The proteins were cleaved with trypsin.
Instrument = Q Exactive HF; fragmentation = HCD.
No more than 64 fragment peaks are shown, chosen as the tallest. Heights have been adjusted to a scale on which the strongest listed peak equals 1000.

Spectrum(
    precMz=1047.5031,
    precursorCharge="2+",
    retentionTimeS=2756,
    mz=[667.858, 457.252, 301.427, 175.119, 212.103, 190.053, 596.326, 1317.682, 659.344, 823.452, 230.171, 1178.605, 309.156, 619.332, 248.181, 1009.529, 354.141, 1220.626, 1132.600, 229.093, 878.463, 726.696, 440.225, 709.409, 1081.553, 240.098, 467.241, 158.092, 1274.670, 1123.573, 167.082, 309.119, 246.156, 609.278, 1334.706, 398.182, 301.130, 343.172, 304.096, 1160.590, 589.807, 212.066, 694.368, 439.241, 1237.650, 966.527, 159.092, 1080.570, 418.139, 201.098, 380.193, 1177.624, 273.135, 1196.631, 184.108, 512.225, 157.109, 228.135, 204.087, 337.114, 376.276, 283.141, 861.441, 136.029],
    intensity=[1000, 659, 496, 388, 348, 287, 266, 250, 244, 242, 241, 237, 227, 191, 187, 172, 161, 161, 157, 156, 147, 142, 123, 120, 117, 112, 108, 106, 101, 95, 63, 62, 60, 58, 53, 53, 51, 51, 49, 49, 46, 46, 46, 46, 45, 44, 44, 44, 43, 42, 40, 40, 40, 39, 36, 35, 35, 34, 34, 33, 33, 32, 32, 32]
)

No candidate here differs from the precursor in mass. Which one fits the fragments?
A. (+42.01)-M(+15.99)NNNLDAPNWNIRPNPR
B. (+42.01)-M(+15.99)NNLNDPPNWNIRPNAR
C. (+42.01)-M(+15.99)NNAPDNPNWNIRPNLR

(+42.01)-M(+15.99)NNLNDPPNWNIRPNAR, choice B.

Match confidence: 0.99
Interpreted peaks:
157.109  y1-H2O
158.092  y1-NH3
159.092  W immonium
175.119  y1
184.108  internal-PN-CO
190.053  b1
201.098  internal-NN-CO
212.103  internal-PN
228.135  internal-NL
229.093  internal-NN
240.098  b2-CH4SO
246.156  y2
273.135  internal-NW-CO
283.141  internal-PNA
301.130  internal-NW
304.096  b2
309.156  internal-PPN
343.172  y3-NH3
354.141  b3-CH4SO
398.182  internal-PNW
418.139  b3
439.241  y4-H2O
440.225  y4-NH3
457.252  y4
512.225  internal-PNWN
596.326  y5-NH3
609.278  internal-PPNWN
619.332  y10^2
659.344  y11-NH3^2
667.858  y11^2
709.409  y6-NH3
823.452  y7-NH3
1009.529  y8-NH3
1123.573  y9-NH3
1220.626  y10-NH3
1237.650  y10
1317.682  y11-NH3
1334.706  y11